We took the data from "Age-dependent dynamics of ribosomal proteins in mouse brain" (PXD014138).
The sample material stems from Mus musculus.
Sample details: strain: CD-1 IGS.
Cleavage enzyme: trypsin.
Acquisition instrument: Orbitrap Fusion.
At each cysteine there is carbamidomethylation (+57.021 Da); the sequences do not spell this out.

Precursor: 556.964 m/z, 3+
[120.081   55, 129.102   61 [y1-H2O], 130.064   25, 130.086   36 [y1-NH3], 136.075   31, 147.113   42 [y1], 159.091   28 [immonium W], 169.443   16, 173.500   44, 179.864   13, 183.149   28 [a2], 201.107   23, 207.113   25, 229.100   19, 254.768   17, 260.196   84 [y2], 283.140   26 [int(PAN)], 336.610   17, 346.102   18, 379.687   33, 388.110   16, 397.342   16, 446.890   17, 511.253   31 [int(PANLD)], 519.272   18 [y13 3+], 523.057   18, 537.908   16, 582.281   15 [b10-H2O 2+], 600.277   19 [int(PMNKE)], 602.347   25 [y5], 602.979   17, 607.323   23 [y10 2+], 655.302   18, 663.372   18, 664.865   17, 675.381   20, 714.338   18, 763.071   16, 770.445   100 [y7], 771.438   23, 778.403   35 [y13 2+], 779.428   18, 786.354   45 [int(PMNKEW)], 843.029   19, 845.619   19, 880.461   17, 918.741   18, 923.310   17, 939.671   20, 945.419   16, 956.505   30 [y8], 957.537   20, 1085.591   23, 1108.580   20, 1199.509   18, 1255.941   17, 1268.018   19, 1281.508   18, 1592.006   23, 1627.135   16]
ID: LPMNKEWPANLDLK, firm, 99%
Mods: none; Elemental formula: C76H121N19O21S; Theoretical neutral mass: 1667.8705 Da; Intensity explained: 42%; Bonds covered: 7 of 13; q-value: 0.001; Order not shown by the fragments: P2-N4, K5-E6, P8-A9, N10-D12